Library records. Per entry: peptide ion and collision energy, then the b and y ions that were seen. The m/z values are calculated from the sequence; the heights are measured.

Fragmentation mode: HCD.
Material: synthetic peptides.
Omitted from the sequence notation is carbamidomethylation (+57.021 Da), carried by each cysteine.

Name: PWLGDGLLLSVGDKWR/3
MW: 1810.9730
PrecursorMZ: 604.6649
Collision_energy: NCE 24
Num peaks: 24
245.150 40 y3++
284.139 400 b2
331.174 10 y5++
361.198 10 y2
380.709 10 y6++
397.223 100 b3
424.225 40 y7++
480.767 50 y8++
489.293 20 y3
537.309 30 y9++
622.362 90 y11++
661.342 120 y5
679.875 40 y12++
708.386 460 y13++
739.377 50 b7
760.410 40 y6
764.928 999 y14++
847.442 100 y7
852.461 60 b8
857.967 260 y15++
960.526 30 y8
965.545 10 b9
1052.578 10 b10
1073.610 10 y9

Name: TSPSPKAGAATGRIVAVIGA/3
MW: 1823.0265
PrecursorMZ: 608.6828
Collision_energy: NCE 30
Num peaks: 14
147.076 400 y2
189.087 70 b2
260.160 150 y3
373.172 20 b4
591.815 10 b13++
648.357 20 b14++
697.891 60 b15++
726.438 20 y16++
733.410 420 b16++
769.954 40 y17++
782.944 999 b17++
818.481 40 y18++
839.486 270 b18++
867.997 50 b19++

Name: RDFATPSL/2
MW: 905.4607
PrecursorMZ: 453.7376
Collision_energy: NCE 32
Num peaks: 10
132.102 240 y1
219.134 140 y2
272.135 70 b2
296.148 20 b5++
316.187 410 y3
417.234 10 y4
419.204 100 b3
490.241 290 b4
591.289 999 b5
775.373 230 b7

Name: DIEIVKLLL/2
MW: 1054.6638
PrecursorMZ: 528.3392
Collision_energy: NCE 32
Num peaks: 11
132.102 929 y1
229.118 999 b2
245.186 569 y2
358.161 669 b3
471.245 320 b4
486.365 519 y4
570.313 230 b5
585.433 480 y5
698.517 150 y6
811.492 500 b7
827.560 340 y7

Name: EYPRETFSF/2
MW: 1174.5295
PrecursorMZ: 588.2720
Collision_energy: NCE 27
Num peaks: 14
166.086 599 y1
253.118 609 y2
293.113 110 b2
400.187 30 y3
442.219 130 y7++
505.733 20 b8++
523.751 20 y8++
546.267 10 b4
675.310 20 b5
776.357 90 b6
786.378 30 y6
883.431 999 y7
923.426 320 b7
1010.458 250 b8